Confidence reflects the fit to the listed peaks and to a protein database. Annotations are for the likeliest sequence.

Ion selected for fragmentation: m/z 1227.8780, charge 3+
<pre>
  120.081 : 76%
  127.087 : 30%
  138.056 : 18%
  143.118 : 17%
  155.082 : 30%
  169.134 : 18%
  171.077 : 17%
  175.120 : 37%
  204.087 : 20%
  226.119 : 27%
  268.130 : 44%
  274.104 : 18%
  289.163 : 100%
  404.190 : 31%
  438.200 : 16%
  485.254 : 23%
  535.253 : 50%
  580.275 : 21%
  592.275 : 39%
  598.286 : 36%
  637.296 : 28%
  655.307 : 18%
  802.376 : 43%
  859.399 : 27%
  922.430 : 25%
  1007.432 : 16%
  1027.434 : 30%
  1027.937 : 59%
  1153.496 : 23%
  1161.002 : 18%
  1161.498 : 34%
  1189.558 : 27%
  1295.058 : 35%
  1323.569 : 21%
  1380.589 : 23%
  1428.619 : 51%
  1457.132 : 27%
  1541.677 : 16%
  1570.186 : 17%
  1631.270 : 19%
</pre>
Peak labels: none
Candidate peptides: none found
Neutral mass: 3680.612 Da

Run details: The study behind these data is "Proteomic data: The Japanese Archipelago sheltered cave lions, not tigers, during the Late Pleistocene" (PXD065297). Large felid subfossils from the Japanese Archipelago, long assumed to be tigers, were examined by ancient DNA, palaeoproteomics and radiocarbon dating to resolve their identity. Palaeoproteomics checked ancient bone peptides for lion- or tiger-diagnostic variants, using reference proteomes generated from bones of a modern museum lion and tiger; these runs are the modern reference specimens. Experimental condition: organism: Panthera tigris; material: bone; setting: modern museum specimen; extract: ammonium bicarbonate extraction, trypsin digestion. Proteolysis was carried out with trypsin. Mass spectrometer Orbitrap Exploris 480, fragmentation HCD.